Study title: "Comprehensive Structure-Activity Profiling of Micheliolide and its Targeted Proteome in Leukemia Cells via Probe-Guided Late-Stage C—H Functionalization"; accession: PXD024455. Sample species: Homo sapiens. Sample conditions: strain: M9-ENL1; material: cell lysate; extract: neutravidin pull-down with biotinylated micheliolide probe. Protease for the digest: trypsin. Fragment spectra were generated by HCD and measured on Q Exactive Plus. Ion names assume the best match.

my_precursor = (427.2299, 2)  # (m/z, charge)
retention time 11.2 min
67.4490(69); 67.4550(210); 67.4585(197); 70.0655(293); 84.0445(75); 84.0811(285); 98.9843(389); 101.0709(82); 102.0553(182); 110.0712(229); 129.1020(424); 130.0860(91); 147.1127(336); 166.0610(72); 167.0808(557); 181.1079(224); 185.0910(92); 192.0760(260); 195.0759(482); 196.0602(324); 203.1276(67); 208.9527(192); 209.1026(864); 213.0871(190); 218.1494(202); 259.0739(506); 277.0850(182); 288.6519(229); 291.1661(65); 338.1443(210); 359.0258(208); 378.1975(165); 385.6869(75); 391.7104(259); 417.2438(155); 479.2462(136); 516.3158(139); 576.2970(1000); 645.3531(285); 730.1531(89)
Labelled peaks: b2 at 209.10, y1-18 at 129.10, y1 at 147.11, imm. K-17 at 84.08, y6 at 645.35, y7(2+) at 391.71, imm. H at 110.07, a2 at 181.11, b3 at 338.14, y2 at 218.15, imm. E at 102.06, y4 at 417.24, y5 at 516.32, y1-17 at 130.09, imm. Q at 101.07, imm. E-18 at 84.04
Likeliest peptide: AHEVAQAK - 0.99
Mods: none | Precursor error: -0.1 ppm | Bond coverage: 6 of 7 | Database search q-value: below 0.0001 | Neutral mass: 852.445 Da